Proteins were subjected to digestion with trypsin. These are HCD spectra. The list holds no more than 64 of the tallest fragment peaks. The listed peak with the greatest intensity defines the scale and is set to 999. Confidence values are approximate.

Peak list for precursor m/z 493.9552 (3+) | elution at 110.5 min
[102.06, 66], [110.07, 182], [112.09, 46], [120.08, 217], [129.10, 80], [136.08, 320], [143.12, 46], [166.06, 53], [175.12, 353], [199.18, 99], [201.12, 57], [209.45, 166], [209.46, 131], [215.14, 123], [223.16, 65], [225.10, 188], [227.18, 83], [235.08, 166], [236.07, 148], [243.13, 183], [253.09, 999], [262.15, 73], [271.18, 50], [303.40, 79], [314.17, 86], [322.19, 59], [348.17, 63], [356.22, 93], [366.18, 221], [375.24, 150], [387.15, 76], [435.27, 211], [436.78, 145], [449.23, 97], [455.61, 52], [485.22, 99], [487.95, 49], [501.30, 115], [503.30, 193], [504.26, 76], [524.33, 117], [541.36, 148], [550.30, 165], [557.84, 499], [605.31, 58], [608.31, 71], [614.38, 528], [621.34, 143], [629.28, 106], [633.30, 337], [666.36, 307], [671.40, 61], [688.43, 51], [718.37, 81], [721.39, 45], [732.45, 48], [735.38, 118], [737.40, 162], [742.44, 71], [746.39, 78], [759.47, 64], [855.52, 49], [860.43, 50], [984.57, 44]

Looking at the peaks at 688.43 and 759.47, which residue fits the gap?
The gap amounts to 71.04; the matching residue is alanine (A) at residue mass 71.04.

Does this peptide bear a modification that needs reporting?
The answer is no.

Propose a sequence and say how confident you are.
DHIIEIAFPLRR - very strong, 99%

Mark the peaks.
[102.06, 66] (imm E), [110.07, 182] (imm H), [112.09, 46] (imm R-17), [120.08, 217] (imm F), [129.10, 80] (?), [136.08, 320] (?), [143.12, 46] (?), [166.06, 53] (?), [175.12, 353] (y1), [199.18, 99] (int(II-28)), [201.12, 57] (?), [209.45, 166] (?), [209.46, 131] (?), [215.14, 123] (int(IE-28)), [223.16, 65] (?), [225.10, 188] (a2), [227.18, 83] (int(II)), [235.08, 166] (b2-18), [236.07, 148] (?), [243.13, 183] (int(IE)), [253.09, 999] (b2), [262.15, 73] (?), [271.18, 50] (y4^2), [303.40, 79] (?), [314.17, 86] (int(EIA)), [322.19, 59] (?), [348.17, 63] (b3-18), [356.22, 93] (int(IIE)), [366.18, 221] (b3), [375.24, 150] (?), [387.15, 76] (?), [435.27, 211] (?), [436.78, 145] (y7^2), [449.23, 97] (?), [455.61, 52] (y11^3), [485.22, 99] (?), [487.95, 49] (precursor-18^3), [501.30, 115] (y8^2), [503.30, 193] (?), [504.26, 76] (?), [524.33, 117] (y4-17), [541.36, 148] (y4), [550.30, 165] (?), [557.84, 499] (y9^2), [605.31, 58] (?), [608.31, 71] (b5), [614.38, 528] (y10^2), [621.34, 143] (?), [629.28, 106] (?), [633.30, 337] (?), [666.36, 307] (?), [671.40, 61] (y5-17), [688.43, 51] (y5), [718.37, 81] (?), [721.39, 45] (b6), [732.45, 48] (?), [735.38, 118] (?), [737.40, 162] (?), [742.44, 71] (y6-17), [746.39, 78] (?), [759.47, 64] (y6), [855.52, 49] (y7-17), [860.43, 50] (?), [984.57, 44] (y8-17)